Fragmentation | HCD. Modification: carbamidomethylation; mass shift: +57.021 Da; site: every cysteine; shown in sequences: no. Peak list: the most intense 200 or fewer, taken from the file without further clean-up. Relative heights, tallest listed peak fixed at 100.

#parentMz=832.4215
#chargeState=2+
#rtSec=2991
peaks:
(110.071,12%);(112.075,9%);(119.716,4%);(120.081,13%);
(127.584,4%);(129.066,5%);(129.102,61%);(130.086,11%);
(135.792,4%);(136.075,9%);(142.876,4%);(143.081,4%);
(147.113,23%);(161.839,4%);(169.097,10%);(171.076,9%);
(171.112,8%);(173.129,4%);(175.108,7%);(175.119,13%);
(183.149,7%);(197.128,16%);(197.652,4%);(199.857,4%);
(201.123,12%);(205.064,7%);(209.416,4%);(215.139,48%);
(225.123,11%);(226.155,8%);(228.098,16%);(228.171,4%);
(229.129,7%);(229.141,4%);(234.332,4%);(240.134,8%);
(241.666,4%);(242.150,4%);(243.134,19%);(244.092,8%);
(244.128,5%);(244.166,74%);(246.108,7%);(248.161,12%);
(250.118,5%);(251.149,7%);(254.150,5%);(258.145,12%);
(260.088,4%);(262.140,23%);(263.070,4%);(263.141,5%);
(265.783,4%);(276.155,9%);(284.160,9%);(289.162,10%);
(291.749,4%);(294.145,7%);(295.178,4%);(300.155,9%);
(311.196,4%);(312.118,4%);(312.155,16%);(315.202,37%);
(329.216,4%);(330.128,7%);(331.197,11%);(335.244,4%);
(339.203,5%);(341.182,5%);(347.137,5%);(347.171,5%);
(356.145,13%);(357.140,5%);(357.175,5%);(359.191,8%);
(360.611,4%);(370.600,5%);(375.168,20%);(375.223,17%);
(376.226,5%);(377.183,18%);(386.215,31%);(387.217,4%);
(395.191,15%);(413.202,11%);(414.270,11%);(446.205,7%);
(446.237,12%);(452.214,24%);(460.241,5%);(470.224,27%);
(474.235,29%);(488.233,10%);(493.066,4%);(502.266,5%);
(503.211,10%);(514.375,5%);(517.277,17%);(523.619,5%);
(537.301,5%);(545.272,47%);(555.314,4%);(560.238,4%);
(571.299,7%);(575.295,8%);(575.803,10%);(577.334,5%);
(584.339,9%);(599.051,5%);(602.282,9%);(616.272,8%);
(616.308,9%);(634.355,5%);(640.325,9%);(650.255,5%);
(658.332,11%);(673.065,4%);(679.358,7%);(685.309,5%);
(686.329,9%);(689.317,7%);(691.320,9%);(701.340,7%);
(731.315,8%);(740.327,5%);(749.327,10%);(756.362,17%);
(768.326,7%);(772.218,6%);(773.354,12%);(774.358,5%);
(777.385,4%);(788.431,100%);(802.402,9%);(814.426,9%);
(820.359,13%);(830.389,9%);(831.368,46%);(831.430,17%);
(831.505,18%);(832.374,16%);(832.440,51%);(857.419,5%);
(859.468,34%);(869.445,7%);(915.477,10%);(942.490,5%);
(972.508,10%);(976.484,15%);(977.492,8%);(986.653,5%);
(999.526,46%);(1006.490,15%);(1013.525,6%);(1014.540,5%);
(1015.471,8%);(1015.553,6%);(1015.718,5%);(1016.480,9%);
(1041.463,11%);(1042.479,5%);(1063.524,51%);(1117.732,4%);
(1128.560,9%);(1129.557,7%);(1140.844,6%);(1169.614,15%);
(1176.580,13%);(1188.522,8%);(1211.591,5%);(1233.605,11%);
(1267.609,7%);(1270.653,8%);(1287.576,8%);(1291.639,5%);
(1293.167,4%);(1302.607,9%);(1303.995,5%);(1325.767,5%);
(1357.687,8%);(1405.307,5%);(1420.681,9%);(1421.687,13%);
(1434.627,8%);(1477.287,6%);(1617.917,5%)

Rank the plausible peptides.
ELSTGIGM[Oxidation]APGGYVAPK 99%

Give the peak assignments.
* 788.431 = y(8)
* 244.166 = y(2)
* 129.102 = y(1)-H2O
* 1063.524 = y(11)
* 215.139 = a(2)
* 545.272 = internal-PGGYVA
* 999.526 = y(11)-CH4SO
* 315.202 = y(3)
* 859.468 = y(9)
* 474.235 = internal-PGGYV
* 470.224 = b(5)-H2O
* 147.113 = y(1)
* 375.168 = internal-GIGM[Oxidation]
* 243.134 = b(2)
* 377.183 = internal-GGYV
* 228.098 = internal-STG-H2O
* 312.155 = b(3)-H2O
* 1006.490 = y(10)
* 1421.687 = y(15)
* 130.086 = y(1)-NH3
* 414.270 = y(4)
* 225.123 = b(2)-H2O
* 658.332 = b(7)
* 413.202 = b(4)-H2O
* 488.233 = b(5)
* 1420.681 = b(15)
* 136.075 = imm(Y)
* 640.325 = b(7)-H2O
* 359.191 = internal-LSTG
* 226.155 = y(2)-H2O
* 246.108 = internal-STG
* 634.355 = y(6)
* 460.241 = a(5)
* 577.334 = y(5)

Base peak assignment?
The peak at m/z 788.431 is y(8): the last 8 residues (PGGYVAPK), charge 1+.

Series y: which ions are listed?
y1, y2, y3, y4, y5, y6, y8, y9, y10, y11 and y15.